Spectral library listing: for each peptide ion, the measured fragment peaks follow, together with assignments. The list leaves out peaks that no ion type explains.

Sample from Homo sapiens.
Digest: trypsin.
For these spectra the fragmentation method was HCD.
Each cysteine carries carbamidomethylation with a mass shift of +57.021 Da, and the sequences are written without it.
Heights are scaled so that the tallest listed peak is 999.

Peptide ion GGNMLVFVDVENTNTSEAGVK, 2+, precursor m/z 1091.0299
  229.0921/343 b3
  303.2018/114 y3
  360.1320/331 b4
  374.2381/262 y4
  445.2211/258 a5
  456.1891/683 b5-NH3
  473.2201/431 b5
  555.2573/749 b6-NH3
  572.2853/477 b6
  590.3114/78 y6
  691.3509/111 y7
  702.3260/481 b7-NH3
  719.3478/141 b7
  801.3975/321 b8-NH3
  805.3981/296 y8
  818.4235/135 b8
  906.4441/148 y9
  1020.4894/384 y10
  1149.5433/693 y11
  1248.6035/331 y12
  1346.5918/142 y13-NH3
  1363.6348/999 y13
  1462.6948/466 y14
  1463.6926/525 y14 13C
  1609.7700/944 y15
  1708.8347/396 y16
How sure: confident

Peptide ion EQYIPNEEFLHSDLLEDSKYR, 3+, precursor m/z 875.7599
  102.0554/151 a1
  110.0716/175 Imm-H
  120.0810/162 Imm-F
  136.0757/999 Imm-Y
  175.1189/206 y1
  183.1491/393 internal IP-CO
  211.1440/237 internal IP
  212.1029/326 internal PN
  240.0977/596 b2-H2O
  241.0813/132 b2-NH3
  244.0928/89 internal NE
  258.1084/810 b2
  325.1862/93 internal IPN
  341.1456/244 internal PNE
  403.1612/407 b3-H2O
  421.1716/287 b3
  470.1883/206 internal PNEE
  553.3096/364 y4
  617.2560/129 internal PNEEF
  668.3370/92 y5
  730.3409/82 internal PNEEFL
  797.3792/99 y6
  910.4628/80 y7
  1023.5472/157 y8
  1046.5045/385 y17++
  1138.5735/97 y9
  1225.6068/289 y10
  1362.6666/292 y11
  1475.7484/99 y12
How sure: confident

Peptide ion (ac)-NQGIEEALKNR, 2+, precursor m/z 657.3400
  129.0664/108 a1
  175.1194/250 y1
  267.1100/193 b2-H2O
  268.0953/155 b2-NH3
  285.1199/317 b2
  289.1640/145 y2
  342.1408/529 b3
  417.2614/102 y3
  530.3463/114 y4
  570.8118/136 y10-NH3++
  648.3439/503 precursor-H2O++
  648.8338/470 precursor-NH3++
  730.4140/235 y6
  859.4662/876 y7
  972.5460/231 y8
  1029.5658/999 y9
How sure: confident